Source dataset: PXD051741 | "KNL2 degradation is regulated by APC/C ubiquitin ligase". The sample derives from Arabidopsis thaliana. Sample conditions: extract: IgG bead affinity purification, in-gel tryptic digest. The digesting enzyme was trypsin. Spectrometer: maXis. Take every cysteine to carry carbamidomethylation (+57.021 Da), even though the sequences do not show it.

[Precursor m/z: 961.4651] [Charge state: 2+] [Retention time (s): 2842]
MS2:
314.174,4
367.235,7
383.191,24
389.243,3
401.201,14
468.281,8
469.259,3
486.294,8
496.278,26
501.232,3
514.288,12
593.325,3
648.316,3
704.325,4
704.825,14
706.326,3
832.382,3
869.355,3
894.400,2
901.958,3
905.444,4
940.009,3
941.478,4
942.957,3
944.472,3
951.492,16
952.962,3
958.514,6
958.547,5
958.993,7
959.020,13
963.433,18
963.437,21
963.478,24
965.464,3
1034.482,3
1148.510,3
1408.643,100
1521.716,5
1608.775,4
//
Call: ALESIPYNEGQMEALEK (confidence 90%)
Chemical formula: C83H132N20O30S
Mass error: +0.9 ppm
Matched intensity: 58%
Backbone bonds with an ion: 7 of 16
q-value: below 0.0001
Ion assignments: b3 = 314.174 | b4-H2O = 383.191 | y3 = 389.243 | b4 = 401.201 | a5 = 486.294 | b5-H2O = 496.278 | b5 = 514.288 | b6-H2O = 593.325 | y12^2 = 704.825 | y8 = 905.444 | prec-NH3^2 = 952.962 | y9 = 1034.482 | y10 = 1148.510 | y12 = 1408.643 | y13 = 1521.716 | y14 = 1608.775